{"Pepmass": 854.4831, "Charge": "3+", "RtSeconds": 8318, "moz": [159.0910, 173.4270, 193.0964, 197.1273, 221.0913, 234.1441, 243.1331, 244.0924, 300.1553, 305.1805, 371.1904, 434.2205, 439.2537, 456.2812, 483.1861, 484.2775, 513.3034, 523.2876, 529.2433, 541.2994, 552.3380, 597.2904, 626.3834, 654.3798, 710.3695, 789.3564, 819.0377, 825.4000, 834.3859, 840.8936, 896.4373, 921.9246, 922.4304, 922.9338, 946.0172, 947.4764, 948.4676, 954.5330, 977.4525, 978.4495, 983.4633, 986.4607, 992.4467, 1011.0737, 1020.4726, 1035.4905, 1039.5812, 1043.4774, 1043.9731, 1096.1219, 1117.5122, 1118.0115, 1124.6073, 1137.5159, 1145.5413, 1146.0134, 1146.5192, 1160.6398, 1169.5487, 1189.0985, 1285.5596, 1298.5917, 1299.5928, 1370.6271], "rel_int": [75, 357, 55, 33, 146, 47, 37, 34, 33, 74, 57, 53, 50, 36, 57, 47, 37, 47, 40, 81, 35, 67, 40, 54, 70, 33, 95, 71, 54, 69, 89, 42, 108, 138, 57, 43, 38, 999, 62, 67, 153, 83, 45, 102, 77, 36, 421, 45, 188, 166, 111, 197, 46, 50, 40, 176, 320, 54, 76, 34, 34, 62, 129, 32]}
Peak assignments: y11+ (1124.6073) | y18++ (954.5330) | y19++ +I (1011.0737) | y20++ +G (1039.5812) | y21++ +L (1096.1219) | y22++ +E (1160.6398) | b4+ (371.1904) | b5+ +L (484.2775) | b6+ +G (541.2994) | b7+ +I (654.3798) | y18-NH3++ (946.0172) | b6-H2O+ (523.2876) | a5+ (456.2812) | a6+ (513.3034) | a7+ (626.3834) | internal GLE (300.1553)
Best match: AGLELGIPGNLVFRQPFPGPGLGVR
ID confidence: 90%
Mods: none
Chemical formula: C119H189N33O30
Calculated monoisotopic mass: 2560.4278 Da
Precursor error: -0.1 ppm
Intensity explained: 36%
Residues the ladder does not order: A1-L3, P8-R14, Q15-R25

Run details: Study of urolithin metabolism by gut Enterocloster species. Cultures of E. asparagiformis, E. citroniae and E. pacaense were treated with urolithin M6 or DMSO vehicle, and untargeted proteomics was used to find proteins induced by the urolithin, leading to a 10-hydroxy urolithin dehydroxylase operon (uxd). Anaerobic cultures treated 4 h with 50 µM urolithin M6 or DMSO; cells pelleted, PBS-washed, sonicated in Tris/NaCl lysis buffer with protease inhibitors; soluble proteins analysed by untargeted LC-MS/MS on an Orbitrap Fusion. Sample conditions: material: cell lysate; treatment: vehicle (DMSO); time: 4 h. Proteins were digested with trypsin. For these measurements the instrument was Orbitrap Fusion.